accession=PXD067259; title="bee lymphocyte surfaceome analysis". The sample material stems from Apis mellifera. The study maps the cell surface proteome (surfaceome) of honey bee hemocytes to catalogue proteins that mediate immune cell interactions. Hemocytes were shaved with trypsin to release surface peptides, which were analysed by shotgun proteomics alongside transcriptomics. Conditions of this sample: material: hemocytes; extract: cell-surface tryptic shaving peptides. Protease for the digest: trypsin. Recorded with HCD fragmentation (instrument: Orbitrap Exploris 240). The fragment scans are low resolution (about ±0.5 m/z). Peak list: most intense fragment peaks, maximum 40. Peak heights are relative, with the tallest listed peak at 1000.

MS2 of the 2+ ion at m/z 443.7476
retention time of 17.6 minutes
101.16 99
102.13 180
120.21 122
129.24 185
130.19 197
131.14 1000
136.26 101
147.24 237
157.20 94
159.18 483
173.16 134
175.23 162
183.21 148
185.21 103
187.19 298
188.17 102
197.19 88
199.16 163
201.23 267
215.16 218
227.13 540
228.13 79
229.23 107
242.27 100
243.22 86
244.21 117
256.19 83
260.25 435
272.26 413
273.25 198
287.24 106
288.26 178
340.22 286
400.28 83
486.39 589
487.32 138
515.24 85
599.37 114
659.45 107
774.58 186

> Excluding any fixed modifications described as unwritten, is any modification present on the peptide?
No modification to report.

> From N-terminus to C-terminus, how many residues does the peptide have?
It contains 8 residues.

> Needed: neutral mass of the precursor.
M = (m/z − 1.00728) × 2 = 885.481 Da.

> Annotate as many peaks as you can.
* 129.24 = y1-H2O+
* 130.19 = y1-NH3+
* 131.14 = a2+
* 147.24 = y1+
* 159.18 = b2+
* 242.27 = y2-H2O+
* 260.25 = y2+ or a3+
* 288.26 = b3+
* 400.28 = y7++
* 486.39 = y4+
* 487.32 = y4+ M+1
* 599.37 = y5+

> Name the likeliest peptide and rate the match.
SAELPEIK, 0.99

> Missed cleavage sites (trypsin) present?
Zero.